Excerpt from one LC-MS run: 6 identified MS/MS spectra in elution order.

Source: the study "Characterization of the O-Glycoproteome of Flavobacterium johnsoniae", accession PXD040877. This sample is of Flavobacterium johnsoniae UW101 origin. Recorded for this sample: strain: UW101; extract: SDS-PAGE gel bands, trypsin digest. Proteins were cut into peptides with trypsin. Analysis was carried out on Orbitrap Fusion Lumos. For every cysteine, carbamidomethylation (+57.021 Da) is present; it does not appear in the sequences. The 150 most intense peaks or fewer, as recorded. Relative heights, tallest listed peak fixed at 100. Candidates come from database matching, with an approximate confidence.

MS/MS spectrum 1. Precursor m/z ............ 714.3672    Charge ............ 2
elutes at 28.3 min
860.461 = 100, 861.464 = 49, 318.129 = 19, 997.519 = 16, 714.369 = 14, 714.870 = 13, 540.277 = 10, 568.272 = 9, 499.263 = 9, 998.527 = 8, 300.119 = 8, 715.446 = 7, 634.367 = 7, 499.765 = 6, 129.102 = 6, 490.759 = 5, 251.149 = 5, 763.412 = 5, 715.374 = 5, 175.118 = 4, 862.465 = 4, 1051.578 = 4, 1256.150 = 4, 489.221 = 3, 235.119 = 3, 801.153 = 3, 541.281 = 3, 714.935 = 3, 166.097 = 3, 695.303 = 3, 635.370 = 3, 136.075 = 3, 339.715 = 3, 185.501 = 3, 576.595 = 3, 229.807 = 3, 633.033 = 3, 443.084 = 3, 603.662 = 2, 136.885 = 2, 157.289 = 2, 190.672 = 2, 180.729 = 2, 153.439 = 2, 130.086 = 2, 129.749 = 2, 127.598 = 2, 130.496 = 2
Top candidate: TTDIHPEGAIFAR (99%)
Theoretical neutral mass: 1426.7205 Da
Mass error: -0.4 ppm
Bonds covered: 6 of 12
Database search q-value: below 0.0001
Neutral mass: 1426.720 Da
Peak labels: 175.118 -> y1, 634.367 -> y6, 763.412 -> y7, 860.461 -> y8, 997.519 -> y9, 499.263 -> y9++, 318.129 -> b3, 568.272 -> b5, 300.119 -> b3-H2O, 540.277 -> a5, 714.369 -> parent++, 235.119 -> internal HP, 251.149 -> internal IH, 499.765 -> y9++ iso1, 541.281 -> a5 iso1, 635.370 -> y6 iso1, 714.870 -> parent++ iso1, 715.374 -> parent++ iso2, 861.464 -> y8 iso1, 862.465 -> y8 iso2, 998.527 -> y9 iso1

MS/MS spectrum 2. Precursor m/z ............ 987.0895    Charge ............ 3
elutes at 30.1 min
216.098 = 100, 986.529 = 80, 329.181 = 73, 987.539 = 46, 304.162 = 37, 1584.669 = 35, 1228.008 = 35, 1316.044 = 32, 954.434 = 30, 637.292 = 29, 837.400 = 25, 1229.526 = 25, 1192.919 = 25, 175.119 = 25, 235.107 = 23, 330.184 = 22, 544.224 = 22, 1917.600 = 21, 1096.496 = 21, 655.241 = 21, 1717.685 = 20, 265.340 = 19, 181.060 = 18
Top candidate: SQLISCHNAYHGNTM(ox)GSMSVMGFEER (85%)
Theoretical neutral mass: 2958.2517 Da
Mass error: -1.7 ppm
Bonds covered: 7 of 25
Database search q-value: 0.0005
Neutral mass: 2958.247 Da
Peak labels: 175.119 -> y1, 304.162 -> y2, 637.292 -> y5, 954.434 -> y8, 1229.526 -> y11, 1316.044 -> y23++, 216.098 -> b2, 329.181 -> b3, 1584.669 -> y15-CH4SO, 235.107 -> internal AY, 330.184 -> b3 iso1

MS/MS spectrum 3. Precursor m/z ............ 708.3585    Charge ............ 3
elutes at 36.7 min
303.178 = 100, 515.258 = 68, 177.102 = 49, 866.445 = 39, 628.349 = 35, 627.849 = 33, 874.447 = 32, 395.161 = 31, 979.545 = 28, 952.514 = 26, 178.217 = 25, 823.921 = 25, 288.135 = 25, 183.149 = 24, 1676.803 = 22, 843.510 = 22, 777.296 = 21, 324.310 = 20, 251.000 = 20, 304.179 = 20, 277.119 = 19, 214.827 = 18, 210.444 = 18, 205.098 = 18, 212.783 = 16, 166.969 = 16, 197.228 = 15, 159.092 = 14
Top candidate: GFTATFEDFKITHLPDQR (90%)
Theoretical neutral mass: 2122.0484 Da
Mass error: +2.5 ppm
Bonds covered: 7 of 17
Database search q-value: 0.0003
Neutral mass: 2122.054 Da
Peak labels: 303.178 -> y2, 515.258 -> y4, 628.349 -> y5, 866.445 -> y7, 979.545 -> y8, 627.849 -> y10++, 205.098 -> b2, 288.135 -> b3-H2O, 177.102 -> a2, 277.119 -> internal FE, 304.179 -> y2 iso1

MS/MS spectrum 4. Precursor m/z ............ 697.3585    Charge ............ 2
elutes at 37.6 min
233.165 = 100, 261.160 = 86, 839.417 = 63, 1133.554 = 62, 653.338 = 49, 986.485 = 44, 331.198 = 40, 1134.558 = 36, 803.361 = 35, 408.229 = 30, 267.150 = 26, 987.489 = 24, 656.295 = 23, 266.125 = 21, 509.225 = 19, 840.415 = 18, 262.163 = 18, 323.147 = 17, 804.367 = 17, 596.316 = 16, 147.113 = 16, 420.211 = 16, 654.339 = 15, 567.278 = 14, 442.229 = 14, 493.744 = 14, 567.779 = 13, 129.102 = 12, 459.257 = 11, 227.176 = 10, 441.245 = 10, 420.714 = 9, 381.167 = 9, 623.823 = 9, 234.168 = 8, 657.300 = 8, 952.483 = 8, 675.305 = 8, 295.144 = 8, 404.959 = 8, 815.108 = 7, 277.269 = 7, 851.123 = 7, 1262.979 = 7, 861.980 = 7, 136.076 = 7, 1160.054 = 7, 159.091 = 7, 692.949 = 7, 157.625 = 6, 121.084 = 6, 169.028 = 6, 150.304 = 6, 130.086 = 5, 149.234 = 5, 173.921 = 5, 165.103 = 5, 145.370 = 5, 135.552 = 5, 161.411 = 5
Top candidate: FLFFWGHQPSK (99%)
Theoretical neutral mass: 1392.6979 Da
Mass error: +3.3 ppm
Bonds covered: 9 of 10
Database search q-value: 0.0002
Neutral mass: 1392.702 Da
Peak labels: 147.113 -> y1, 331.198 -> y3, 459.257 -> y4, 596.316 -> y5, 653.338 -> y6, 839.417 -> y7, 420.211 -> y7++, 986.485 -> y8, 493.744 -> y8++, 1133.554 -> y9, 567.278 -> y9++, 623.823 -> y10++, 261.160 -> b2, 408.229 -> b3, 129.102 -> y1-H2O, 130.086 -> y1-NH3, 441.245 -> y4-H2O, 442.229 -> y4-NH3, 233.165 -> a2, 266.125 -> internal HQ, 267.150 -> internal FF-CO, 295.144 -> internal FF, 323.147 -> internal GHQ, 381.167 -> internal WGH, 509.225 -> internal WGHQ, 159.091 -> imm(W), 234.168 -> a2 iso1, 262.163 -> b2 iso1, 420.714 -> y7++ iso1, 567.779 -> y9++ iso1, 654.339 -> y6 iso1, 840.415 -> y7 iso1, 987.489 -> y8 iso1, 1134.558 -> y9 iso1

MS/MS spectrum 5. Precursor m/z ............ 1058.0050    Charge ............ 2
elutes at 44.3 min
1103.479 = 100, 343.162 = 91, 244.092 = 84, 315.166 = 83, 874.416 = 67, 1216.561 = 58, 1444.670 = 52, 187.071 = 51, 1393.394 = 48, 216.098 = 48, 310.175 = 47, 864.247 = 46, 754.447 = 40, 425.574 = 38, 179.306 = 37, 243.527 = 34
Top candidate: ADGVINTDILNDLCYQYK (90%)
Theoretical neutral mass: 2113.9990 Da
Mass error: -1.7 ppm
Bonds covered: 8 of 17
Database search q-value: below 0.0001
Neutral mass: 2113.995 Da
Peak labels: 310.175 -> y2, 874.416 -> y6, 1103.479 -> y8, 1216.561 -> y9, 1444.670 -> y11, 187.071 -> b2, 244.092 -> b3, 343.162 -> b4, 216.098 -> a3, 315.166 -> a4

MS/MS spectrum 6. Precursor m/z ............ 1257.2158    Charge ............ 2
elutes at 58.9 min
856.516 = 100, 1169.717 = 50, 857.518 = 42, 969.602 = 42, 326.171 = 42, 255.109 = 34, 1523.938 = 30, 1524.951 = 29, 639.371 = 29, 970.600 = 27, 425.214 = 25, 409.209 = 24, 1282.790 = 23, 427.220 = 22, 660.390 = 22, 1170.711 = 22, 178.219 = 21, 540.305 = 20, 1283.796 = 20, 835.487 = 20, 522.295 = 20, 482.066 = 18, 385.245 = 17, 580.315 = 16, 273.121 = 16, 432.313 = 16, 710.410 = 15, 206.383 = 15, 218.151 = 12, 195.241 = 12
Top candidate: NGTIGLESAFGALLTVLPVETIVAK (90%)
Theoretical neutral mass: 2512.4152 Da
Mass error: +0.7 ppm
Bonds covered: 8 of 24
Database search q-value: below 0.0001
Neutral mass: 2512.417 Da
Peak labels: 218.151 -> y2, 660.390 -> y6, 856.516 -> y8, 969.602 -> y9, 1169.717 -> y11, 1282.790 -> y12, 1523.938 -> y15, 273.121 -> b3, 255.109 -> b3-H2O, 425.214 -> b5-H2O, 326.171 -> internal PVE, 385.245 -> internal TIGL, 427.220 -> internal PVET, 540.305 -> internal PVETI, 639.371 -> internal PVETIV, 857.518 -> y8 iso1, 970.600 -> y9 iso1, 1170.711 -> y11 iso1, 1283.796 -> y12 iso1, 1524.951 -> y15 iso1